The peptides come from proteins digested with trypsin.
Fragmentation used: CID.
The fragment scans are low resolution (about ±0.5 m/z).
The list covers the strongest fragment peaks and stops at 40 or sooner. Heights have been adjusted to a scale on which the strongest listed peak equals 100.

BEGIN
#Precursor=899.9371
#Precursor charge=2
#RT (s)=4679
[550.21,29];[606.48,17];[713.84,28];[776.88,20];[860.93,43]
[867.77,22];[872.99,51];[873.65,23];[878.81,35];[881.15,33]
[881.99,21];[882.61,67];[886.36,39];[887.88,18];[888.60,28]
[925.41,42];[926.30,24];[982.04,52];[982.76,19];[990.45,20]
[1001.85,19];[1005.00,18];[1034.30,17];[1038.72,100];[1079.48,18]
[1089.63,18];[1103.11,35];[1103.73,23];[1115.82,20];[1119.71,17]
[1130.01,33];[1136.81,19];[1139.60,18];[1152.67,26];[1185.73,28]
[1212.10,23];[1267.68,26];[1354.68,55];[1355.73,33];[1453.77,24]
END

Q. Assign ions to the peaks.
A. y8 1038.72, y9 +N 1152.67, y10 +D 1267.68, y11 +S 1354.68, y12 +V 1453.77, y13^2 +V 776.88, y11 isotope 1355.73

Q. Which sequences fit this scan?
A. VFVVSDNDEMLDIFR
Confidence: firm
Alternatives: n/a

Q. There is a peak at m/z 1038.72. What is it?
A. The identity of the m/z 1038.72 peak is y8: the last 8 residues (DEMLDIFR), charge 1+.